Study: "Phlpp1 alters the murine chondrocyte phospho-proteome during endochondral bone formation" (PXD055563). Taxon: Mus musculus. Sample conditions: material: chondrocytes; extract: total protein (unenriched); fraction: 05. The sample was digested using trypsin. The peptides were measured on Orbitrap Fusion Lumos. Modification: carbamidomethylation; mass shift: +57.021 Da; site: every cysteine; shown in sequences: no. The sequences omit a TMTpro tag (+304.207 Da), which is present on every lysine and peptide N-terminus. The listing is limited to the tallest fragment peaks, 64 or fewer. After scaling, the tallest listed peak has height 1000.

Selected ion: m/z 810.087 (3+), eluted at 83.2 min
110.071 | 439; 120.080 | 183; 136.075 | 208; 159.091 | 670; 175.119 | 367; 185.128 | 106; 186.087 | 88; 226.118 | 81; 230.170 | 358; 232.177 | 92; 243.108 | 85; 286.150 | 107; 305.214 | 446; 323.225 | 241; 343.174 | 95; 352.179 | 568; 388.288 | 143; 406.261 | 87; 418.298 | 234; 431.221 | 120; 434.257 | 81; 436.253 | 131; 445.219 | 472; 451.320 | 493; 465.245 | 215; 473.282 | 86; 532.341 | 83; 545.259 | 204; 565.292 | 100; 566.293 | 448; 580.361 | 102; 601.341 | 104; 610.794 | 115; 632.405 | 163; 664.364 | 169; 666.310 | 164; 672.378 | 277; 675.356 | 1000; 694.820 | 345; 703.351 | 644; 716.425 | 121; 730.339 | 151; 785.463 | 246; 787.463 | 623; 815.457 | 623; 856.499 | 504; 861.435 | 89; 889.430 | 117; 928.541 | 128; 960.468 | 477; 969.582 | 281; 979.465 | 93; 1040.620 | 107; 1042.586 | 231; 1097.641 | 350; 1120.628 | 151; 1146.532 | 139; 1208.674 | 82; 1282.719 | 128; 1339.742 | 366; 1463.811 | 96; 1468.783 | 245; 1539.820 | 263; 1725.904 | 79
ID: CTHWAEGGQGALALAQAVQR (0.99)
Calculated mass: 2427.2402 Da | Intensity explained: 67% | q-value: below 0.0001
Peak identities: 675.36 = a3+ | 159.09 = imm(W) | 703.35 = b3+ | 352.18 = b3++ | 856.50 = y8+ | 960.47 = b5+ | 445.22 = b4++ | 566.29 = b2+ | 305.21 = intact tag | 110.07 = imm(H) | 175.12 = y1+ | 1339.74 = y14+ | 1097.64 = y11+ | 694.82 = b10++ | 969.58 = y9+ | 672.38 = y6+ | 1539.82 = y16+ | 785.46 = y7+ | 1468.78 = y15+ | 465.25 = b1+ | 545.26 = b6++ | 666.31 = b9++ | 730.34 = b11++ | 1146.53 = b7+ | 1282.72 = y13+ | 889.43 = b4+ | 1040.62 = y10+ | 286.15 = y2-NH3+ | 185.13 = int(AL) | 601.34 = y5+ | 343.17 = b3-H2O++ | 861.44 = a4+ | 186.09 = int(GQ) | 473.28 = y4+ | 243.11 = int(GGQ) | 1208.67 = y12-NH3+ | 1725.90 = y17+